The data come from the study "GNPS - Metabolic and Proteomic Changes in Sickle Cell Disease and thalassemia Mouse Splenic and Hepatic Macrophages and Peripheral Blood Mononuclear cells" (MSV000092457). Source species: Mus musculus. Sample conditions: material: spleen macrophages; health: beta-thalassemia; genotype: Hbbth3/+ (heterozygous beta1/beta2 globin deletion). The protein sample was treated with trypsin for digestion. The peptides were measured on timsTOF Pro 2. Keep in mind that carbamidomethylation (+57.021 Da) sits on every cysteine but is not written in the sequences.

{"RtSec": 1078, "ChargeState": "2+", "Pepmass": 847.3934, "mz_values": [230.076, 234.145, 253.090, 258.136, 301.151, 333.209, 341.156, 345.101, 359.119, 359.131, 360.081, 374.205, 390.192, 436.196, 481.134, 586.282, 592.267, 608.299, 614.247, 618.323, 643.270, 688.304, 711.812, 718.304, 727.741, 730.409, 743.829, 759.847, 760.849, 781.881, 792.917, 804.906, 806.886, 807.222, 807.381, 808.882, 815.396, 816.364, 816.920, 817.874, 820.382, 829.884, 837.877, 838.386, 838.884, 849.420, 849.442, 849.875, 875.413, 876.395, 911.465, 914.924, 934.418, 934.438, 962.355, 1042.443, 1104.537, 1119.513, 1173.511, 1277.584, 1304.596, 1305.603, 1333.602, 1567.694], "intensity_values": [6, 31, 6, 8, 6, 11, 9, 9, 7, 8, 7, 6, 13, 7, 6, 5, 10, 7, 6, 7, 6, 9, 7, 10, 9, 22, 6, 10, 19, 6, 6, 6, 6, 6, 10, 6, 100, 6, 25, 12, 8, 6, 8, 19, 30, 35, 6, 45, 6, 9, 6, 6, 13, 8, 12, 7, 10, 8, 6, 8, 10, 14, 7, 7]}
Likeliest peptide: KLGEM(ox)WNNLSDNEK
Est. probability: 0.90
Elemental formula: C71H112N20O26S
Theoretical neutral mass: 1692.7777 Da
Precursor mass error: -3.2 ppm
Matched intensity: 18%
Bonds covered: 4 of 13
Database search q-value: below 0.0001
Protein: High mobility group protein B3 (Hmgb3, O54879)
Location: 126-139
Measured neutral mass: 1692.772 Da
Stretches of unproven order: K1-M5, W6-N7, N8-L9, S10-D11, N12-K14
Assigned peaks:
390.192  y3
586.282  b10-H2O++
592.267  y5
688.304  y6-NH3
718.304  y12-NH3++
838.386  p-H2O++
838.884  p-NH3++
875.413  b7
1119.513  y9
1304.596  b11
1305.603  b11 M+1